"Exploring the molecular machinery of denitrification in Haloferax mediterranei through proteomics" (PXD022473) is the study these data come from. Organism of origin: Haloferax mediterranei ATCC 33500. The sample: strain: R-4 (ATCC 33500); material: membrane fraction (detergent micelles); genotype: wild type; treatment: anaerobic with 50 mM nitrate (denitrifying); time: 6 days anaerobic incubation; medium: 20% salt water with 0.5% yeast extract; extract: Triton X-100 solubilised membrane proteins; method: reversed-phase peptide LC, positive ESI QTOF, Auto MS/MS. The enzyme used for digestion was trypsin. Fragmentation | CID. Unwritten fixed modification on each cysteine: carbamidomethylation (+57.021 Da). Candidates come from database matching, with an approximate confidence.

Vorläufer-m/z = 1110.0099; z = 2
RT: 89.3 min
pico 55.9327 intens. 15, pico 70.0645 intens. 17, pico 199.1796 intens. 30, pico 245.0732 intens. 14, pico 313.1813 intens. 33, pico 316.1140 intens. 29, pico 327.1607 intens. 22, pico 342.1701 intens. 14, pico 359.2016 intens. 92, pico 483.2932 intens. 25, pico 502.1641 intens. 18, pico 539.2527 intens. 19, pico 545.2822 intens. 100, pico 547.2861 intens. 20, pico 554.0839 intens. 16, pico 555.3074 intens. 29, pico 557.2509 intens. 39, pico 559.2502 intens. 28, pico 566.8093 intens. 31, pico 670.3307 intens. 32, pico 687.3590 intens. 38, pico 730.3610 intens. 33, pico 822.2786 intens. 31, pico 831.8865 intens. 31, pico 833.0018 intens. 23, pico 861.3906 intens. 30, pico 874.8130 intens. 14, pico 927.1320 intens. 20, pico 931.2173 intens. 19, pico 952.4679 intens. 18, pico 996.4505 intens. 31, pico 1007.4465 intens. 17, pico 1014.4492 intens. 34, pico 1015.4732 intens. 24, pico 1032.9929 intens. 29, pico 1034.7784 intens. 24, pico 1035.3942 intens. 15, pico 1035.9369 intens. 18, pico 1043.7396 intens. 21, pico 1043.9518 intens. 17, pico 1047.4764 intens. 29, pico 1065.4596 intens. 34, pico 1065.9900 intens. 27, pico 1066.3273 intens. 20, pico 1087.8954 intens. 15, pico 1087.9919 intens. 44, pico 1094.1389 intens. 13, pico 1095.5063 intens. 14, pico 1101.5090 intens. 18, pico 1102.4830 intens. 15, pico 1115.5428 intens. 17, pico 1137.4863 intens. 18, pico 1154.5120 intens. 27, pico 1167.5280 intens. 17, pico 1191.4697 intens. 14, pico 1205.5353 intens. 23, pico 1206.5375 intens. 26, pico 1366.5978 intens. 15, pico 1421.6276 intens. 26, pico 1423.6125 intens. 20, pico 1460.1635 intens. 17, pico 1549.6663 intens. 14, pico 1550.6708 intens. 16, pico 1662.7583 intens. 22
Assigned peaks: 359.2016 (y3 +PSR), 545.2822 (y4 +W), 730.3610 (y6 +GQ), 861.3906 (y7 +M), 1047.4764 (y8 +W), 1205.5353 (y10 +SA), 1421.6276 (y12 +SE), 1549.6663 (y13 +Q), 1662.7583 (y14 +L), 831.8865 (y14^2), 952.4679 (y16^2 +QI), 245.0732 (b2 +DE), 316.1140 (b3 +A), 557.2509 (b5 +QI), 670.3307 (b6 +L), 1014.4492 (b9 +QSE), 1101.5090 (b10 +S), 342.1701 (y3-NH3), 539.2527 (b5-H2O), 996.4505 (b9-H2O), 1154.5120 (b11-H2O), 483.2932 (internal QILQ), 70.0645 (immonium P), 1206.5375 (y10 iso1), 1550.6708 (y13 iso1)
Peptide: DEAQILQSESAWMGQWPSR (secure, 99%)
Molecular formula: C96H143N27O32S; Error: -2.7 ppm; Matched intensity: 47%; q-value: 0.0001; Precursor neutral mass: 2218.005 Da